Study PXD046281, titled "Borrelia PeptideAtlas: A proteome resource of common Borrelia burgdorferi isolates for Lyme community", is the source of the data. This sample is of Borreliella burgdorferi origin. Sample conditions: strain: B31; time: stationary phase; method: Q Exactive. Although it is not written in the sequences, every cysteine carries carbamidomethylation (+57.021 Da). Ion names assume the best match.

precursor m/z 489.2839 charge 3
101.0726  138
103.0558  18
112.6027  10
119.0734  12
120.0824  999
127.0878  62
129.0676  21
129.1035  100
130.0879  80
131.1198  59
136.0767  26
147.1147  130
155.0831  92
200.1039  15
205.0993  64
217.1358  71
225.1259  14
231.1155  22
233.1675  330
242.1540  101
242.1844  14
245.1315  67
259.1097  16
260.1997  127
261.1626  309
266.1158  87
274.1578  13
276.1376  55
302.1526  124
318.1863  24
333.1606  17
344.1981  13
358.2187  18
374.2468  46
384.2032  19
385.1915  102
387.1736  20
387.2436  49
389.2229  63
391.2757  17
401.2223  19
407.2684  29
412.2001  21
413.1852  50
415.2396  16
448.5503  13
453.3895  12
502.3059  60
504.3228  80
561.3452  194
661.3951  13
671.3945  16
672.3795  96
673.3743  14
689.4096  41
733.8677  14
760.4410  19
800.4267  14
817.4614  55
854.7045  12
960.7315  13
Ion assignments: nothing assigned
Assignment: unknown
Neutral mass: 1464.830 Da